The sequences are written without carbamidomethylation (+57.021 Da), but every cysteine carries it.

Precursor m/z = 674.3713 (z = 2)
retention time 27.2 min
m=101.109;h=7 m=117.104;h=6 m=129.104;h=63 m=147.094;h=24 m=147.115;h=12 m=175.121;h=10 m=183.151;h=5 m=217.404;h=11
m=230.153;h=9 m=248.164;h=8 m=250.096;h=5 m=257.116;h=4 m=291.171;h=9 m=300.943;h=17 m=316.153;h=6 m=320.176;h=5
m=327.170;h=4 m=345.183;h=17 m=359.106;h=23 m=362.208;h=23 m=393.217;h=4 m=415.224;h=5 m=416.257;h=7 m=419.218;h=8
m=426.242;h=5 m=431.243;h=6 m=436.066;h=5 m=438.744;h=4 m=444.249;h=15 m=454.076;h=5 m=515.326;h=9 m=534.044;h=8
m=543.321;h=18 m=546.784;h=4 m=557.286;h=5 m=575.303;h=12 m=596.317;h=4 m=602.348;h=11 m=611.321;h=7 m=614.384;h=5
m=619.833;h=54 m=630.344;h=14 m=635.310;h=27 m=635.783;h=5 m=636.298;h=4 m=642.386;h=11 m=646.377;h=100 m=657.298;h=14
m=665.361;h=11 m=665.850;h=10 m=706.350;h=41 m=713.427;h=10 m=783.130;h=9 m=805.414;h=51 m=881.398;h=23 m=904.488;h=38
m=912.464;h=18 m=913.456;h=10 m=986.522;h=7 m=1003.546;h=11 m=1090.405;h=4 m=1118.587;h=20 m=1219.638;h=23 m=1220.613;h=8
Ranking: {"KTDVVVAGTDAGSK": "secure"}
Molecular formula: C56H98N16O22 | Matched intensity: 50% | Bonds covered: 10 of 13 | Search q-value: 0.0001 | Taxon: Brochothrix thermosphacta | Neutral mass: 1346.728 Da
Marked peaks: 129.104 y1-H2O, 805.414 y9, 706.350 y8, 904.488 y10, 635.310 y7, 362.208 y4, 1219.638 y13, 1118.587 y12, 543.321 b5, 345.183 b3, 444.249 b4, 147.115 y1, 642.386 b6, 665.361 parent-H2O++, 1003.546 y11, 665.850 parent-NH3++, 713.427 b7, 515.326 a5, 291.171 y3, 230.153 b2, 986.522 b10, 101.109 a1, 416.257 a4, 316.153 int TDV, 426.242 b4-H2O, 415.224 int TDVV, 327.170 b3-H2O

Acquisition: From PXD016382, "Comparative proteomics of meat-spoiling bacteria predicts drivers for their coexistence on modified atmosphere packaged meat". Sample details: material: bacterial cells; medium: meat simulation medium; time: exponential growth phase. The enzyme used for digestion was trypsin. Fragment spectra were generated by HCD and measured on Q Exactive HF-X.